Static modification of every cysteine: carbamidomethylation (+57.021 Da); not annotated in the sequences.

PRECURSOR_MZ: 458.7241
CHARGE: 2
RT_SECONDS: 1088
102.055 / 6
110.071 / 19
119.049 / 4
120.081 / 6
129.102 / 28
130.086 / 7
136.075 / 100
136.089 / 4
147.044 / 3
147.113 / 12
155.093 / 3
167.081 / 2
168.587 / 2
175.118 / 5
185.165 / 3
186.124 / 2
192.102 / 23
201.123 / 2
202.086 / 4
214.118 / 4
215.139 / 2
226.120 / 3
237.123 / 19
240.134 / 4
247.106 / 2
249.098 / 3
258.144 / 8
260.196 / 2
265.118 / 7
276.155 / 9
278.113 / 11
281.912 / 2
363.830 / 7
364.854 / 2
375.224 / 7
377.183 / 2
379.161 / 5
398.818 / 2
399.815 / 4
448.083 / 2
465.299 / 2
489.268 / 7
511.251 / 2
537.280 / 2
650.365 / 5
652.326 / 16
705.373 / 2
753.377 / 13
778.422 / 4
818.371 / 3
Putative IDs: {"YTYNVEK": "99%"}
PTMs: none
Monoisotopic mass: 915.4338 Da
Backbone bonds with an ion: 6 of 6
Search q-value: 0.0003
Order not fixed by the main ion series: none
Peak identities: imm(E) 102.06, y1-H2O 129.10, y1-NH3 130.09, imm(Y) 136.08, y1 147.11, internal NV-CO 186.12, internal NV 214.12, a2 237.12, b2-H2O 247.11, y2-H2O 258.14, b2 265.12, y2 276.16, internal YN 278.11, y3 375.22, internal YNV 377.18, internal TYN 379.16, y4 489.27, y5 652.33, y6 753.38

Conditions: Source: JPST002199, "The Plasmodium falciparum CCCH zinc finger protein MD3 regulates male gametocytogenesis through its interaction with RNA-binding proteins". Conditions of this sample: organism: Plasmodium falciparum. Proteolytic enzyme: trypsin. The fragmentation method was HCD.